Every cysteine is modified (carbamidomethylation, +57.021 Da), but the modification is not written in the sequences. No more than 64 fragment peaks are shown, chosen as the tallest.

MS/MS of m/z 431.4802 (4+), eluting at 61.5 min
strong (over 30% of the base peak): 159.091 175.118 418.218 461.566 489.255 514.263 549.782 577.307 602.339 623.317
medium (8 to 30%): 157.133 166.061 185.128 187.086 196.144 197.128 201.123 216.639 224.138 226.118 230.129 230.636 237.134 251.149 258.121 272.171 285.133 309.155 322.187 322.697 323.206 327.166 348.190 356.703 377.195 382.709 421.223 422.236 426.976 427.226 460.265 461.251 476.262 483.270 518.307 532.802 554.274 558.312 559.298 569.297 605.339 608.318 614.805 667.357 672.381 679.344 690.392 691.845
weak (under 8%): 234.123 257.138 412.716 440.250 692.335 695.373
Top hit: QLVHFAWEHFRPR, 0.99
Elemental formula: C82H115N25O17 | Precursor mass error: +0.8 ppm | Intensity explained: 43% | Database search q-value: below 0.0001 | Protein match: Opioid growth factor receptor (OGFR, Q9NZT2) | Position in protein: 269-281 | Neutral mass: 1721.892 Da | Order not fixed by the main ion series: Q1-V3, H9-R11
Ions assigned: 175.118: y1, 272.171: y2, 356.703: y5^2+, 421.223: y6^2+, 514.263: y7^2+, 549.782: y8^2+, 623.317: y9^2+, 691.845: y10^2+, 461.566: y10^3+, 558.312: y4-NH3, 695.373: y5-NH3, 348.190: y5-NH3^2+, 614.805: y9-NH3^2+, 224.138: b2-H2O, 323.206: b3-H2O, 460.265: b4-H2O, 461.251: b4-NH3, 230.636: b4-H2O^2+, 608.318: b5-NH3, 426.976: prec-H2O^4+, 427.226: prec-NH3^4+, 230.129: int. AW-CO, 237.134: int. VH, 257.138: int. HF-CO, 258.121: int. AW, 285.133: int. HF, 159.091: Imm-W

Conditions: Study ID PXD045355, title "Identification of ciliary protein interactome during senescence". Organism: Homo sapiens. Recorded for this sample: strain: RPTEC/TERT1; material: renal proximal tubular epithelial cells; genotype: APEX2 only; extract: streptavidin enrichment of biotinylated proteins. For digestion, trypsin was used. The experiment used Q Exactive as its mass spectrometer.